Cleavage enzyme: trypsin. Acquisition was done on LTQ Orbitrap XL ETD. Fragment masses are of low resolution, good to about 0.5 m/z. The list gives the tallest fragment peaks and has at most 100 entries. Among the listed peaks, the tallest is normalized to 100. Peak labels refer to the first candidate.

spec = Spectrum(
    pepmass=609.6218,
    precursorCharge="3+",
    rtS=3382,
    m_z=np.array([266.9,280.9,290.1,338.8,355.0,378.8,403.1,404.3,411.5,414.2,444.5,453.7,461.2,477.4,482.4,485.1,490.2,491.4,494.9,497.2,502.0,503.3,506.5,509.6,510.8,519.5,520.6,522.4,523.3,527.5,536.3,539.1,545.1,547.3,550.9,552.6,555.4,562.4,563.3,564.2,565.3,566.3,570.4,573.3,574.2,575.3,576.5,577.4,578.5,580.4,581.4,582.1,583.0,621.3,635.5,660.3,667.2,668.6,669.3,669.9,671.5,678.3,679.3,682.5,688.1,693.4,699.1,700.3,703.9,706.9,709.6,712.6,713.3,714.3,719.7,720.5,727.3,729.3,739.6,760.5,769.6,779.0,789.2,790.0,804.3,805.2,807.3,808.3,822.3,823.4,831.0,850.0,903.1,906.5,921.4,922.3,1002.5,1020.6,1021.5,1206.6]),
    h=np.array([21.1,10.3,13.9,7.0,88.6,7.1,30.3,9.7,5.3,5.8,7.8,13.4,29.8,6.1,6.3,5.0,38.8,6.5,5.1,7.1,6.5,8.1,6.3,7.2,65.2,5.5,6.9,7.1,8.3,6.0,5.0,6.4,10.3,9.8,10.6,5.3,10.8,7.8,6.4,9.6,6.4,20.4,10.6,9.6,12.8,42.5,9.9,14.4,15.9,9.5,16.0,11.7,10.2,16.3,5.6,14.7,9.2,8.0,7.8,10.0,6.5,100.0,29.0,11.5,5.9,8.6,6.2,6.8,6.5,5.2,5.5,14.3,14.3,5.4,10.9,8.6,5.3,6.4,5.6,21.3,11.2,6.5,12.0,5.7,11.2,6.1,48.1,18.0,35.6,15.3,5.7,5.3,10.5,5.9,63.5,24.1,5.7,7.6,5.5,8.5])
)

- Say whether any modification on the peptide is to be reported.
  Yes, report oxidation on M2.

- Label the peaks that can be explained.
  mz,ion
290.1,y2
403.1,y3
404.3,y3 iso1
453.7,y8++
461.2,b8++
490.2,y4
491.4,y4 iso1
503.3,y9++
510.8,b9++
566.3,b10-H2O++
575.3,b10++
621.3,y5
660.3,b12-H2O++ or y6-H2O
669.3,b12++
678.3,y6
679.3,y6 iso1
693.4,b6
760.5,b14-H2O++
769.6,b14++
804.3,b7-H2O
805.2,b7-H2O iso1
807.3,y7
808.3,y7 iso1
822.3,b7
823.4,b7 iso1
906.5,y8
921.4,b8
922.3,b8 iso1
1020.6,b9
1021.5,b9 iso1
1206.6,b11

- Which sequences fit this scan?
  TM[Oxidation]TTELEVVEGMSIDR - almost certain

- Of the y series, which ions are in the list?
  y2, y3, y4, y5, y6, y7, y8 and y9.

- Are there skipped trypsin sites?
  Zero missed sites.

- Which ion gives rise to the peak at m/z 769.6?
  At m/z 769.6 the ion is b14++, which denotes the first 14 residues (TMTTELEVVEGMSI), charge 2+.

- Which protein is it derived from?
  Chaperonin HSP60, mitochondrial (HSP60, Q95046), residues 189 to 204 (shared; other genes: 16).